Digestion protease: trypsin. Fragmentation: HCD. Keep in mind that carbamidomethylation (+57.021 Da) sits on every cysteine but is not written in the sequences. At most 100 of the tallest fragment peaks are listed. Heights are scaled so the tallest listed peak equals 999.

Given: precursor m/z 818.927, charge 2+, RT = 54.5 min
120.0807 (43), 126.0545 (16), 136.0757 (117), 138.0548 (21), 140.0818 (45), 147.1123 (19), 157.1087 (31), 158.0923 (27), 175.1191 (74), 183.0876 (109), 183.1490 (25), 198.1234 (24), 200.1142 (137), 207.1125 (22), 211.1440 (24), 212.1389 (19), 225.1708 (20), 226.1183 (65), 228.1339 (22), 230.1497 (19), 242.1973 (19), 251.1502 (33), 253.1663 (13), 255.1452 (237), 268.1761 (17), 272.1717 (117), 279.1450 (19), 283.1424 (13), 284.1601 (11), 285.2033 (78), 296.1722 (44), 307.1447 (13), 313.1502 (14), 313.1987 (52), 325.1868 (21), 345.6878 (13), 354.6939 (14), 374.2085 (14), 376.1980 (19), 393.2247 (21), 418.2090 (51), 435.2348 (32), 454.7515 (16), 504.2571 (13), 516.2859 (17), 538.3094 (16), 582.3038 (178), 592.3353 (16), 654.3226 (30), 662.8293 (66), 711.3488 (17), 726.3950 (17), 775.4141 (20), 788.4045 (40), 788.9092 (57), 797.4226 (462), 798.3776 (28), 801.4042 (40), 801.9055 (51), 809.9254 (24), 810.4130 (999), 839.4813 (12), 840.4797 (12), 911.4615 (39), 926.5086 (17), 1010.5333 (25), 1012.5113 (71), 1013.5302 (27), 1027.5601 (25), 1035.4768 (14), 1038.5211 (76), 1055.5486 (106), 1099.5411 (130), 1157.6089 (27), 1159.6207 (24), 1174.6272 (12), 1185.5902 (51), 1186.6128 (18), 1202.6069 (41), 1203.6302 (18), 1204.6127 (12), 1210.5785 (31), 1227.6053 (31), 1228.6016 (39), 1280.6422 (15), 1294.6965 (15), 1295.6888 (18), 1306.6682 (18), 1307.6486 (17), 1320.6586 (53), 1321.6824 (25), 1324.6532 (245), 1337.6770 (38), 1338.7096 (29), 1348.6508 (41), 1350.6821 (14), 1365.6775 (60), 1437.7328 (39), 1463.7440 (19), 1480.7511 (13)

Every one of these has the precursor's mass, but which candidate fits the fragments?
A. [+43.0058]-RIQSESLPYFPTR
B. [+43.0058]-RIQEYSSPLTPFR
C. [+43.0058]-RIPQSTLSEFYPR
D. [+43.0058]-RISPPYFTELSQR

C, namely [+43.0058]-RIPQSTLSEFYPR. Matches (b and y ions) = 6 for A, 6 for B, 22 for C and 6 for D.

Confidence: confident, 99%
Assignments: immonium F (120.0807); immonium Y (136.0757); y1-H2O (157.1087); y1-NH3 (158.0923); y1 (175.1191); internal IP-CO (183.1490); internal PQ-CO (198.1234); b1 (200.1142); internal IP (211.1440); internal PQ (226.1183); y2-NH3 (255.1452); y2 (272.1717); a2 (285.2033); b2-NH3 (296.1722); internal PQS (313.1502); b2 (313.1987); b6-H2O++ (354.6939); b3-NH3 (393.2247); y3-NH3 (418.2090); y3 (435.2348); b8-H2O++ (454.7515); b4 (538.3094); y4 (582.3038); y11-NH3++ (654.3226); y11++ (662.8293); y5 (711.3488); b6 (726.3950); y6 (798.3776); precursor-H2O++ (809.9254); precursor-NH3++ (810.4130); b7 (839.4813); b7 isotope (840.4797); y7 (911.4615); b8 (926.5086); y8 (1012.5113); a9 (1027.5601); b9-NH3 (1038.5211); b9 (1055.5486); y9 (1099.5411); a10 (1174.6272); b10-NH3 (1185.5902); b10 (1202.6069); y10-NH3 (1210.5785); y10 (1227.6053); y10 isotope (1228.6016); y11 (1324.6532); a11 (1337.6770); b11-NH3 (1348.6508); b11 (1365.6775); y12 (1437.7328)